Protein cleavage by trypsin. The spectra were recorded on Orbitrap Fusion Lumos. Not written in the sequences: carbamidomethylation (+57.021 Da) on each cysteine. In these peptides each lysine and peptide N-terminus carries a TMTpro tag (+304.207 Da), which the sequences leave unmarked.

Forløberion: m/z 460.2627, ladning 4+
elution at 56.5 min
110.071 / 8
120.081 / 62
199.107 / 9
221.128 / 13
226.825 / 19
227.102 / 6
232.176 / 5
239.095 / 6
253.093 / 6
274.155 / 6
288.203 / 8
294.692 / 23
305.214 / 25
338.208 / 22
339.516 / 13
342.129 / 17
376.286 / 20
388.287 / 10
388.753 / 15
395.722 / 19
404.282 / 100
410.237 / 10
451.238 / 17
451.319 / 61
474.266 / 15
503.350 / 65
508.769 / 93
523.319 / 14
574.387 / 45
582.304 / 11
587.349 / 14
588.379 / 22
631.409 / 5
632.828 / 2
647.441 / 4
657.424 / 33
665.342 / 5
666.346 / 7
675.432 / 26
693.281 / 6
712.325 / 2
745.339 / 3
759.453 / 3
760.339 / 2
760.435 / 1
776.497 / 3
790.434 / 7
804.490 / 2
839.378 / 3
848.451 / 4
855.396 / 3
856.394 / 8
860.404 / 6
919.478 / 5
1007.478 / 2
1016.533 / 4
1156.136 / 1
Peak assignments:
| m/z | ion |
|---|---|
| 110.071 | imm(H) |
| 120.081 | imm(F) |
| 199.107 | internal PE-CO |
| 227.102 | internal PE |
| 294.692 | y2++ |
| 305.214 | cleaved tag |
| 338.208 | y3++ |
| 339.516 | y6+++ |
| 342.129 | internal PED |
| 376.286 | a1+ |
| 395.722 | y4++ |
| 404.282 | b1+ |
| 451.238 | y5-H2O++ |
| 451.319 | y1+ |
| 503.350 | b2+ |
| 508.769 | y6++ |
| 574.387 | b3+ |
| 582.304 | y7++ |
| 588.379 | y2+ |
| 632.828 | y8++ |
| 647.441 | a4+ |
| 657.424 | b4-H2O+ |
| 675.432 | b4+ |
| 790.434 | y4+ |
| 804.490 | b5-H2O+ |
| 919.478 | y5+ |
| 1016.533 | y6+ |
Leading candidate: VVATFPEDSHK
Est. probability: 99%
Modified residues: only the fixed ones
Chemical formula: C71[13C]14H134N16[15N]4O24
Monoisotopic mass: 1837.0231 Da
Share of listed intensity explained: 78%
Backbone bonds with an ion: 10 of 10
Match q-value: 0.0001
Residues whose order the peaks leave open: none